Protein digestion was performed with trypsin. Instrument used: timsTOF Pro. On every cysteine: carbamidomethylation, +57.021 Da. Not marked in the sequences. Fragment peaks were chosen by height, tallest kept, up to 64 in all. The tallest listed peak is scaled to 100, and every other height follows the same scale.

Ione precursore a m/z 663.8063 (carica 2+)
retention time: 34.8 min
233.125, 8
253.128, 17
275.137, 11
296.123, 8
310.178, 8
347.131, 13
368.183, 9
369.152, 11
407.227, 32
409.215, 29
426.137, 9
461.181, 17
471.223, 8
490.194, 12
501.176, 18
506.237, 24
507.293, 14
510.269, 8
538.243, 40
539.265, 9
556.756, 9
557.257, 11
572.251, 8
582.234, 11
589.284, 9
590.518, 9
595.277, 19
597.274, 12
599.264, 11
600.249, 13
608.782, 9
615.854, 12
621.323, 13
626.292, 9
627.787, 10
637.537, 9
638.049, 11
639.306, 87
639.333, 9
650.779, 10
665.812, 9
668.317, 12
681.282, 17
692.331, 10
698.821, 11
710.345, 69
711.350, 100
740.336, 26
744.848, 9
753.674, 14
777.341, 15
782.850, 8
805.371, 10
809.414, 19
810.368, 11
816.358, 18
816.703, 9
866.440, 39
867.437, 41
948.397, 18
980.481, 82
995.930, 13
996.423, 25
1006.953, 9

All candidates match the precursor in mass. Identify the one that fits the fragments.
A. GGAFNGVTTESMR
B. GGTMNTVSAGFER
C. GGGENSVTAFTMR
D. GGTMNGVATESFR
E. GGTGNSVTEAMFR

Select D (GGTMNGVATESFR). The matched b and y ions number 1 for A, 3 for B, 0 for C, 7 for D and 0 for E.

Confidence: secure, 99%
Identified fragments:
409.215,y3
461.181,b5
501.176,b6-NH3
599.264,b7-H2O
600.249,b7-NH3
626.292,y12-H2O++
639.306,y5
692.331,y6-H2O
710.345,y6
809.414,y7
866.440,y8
867.437,y8 13C
980.481,y9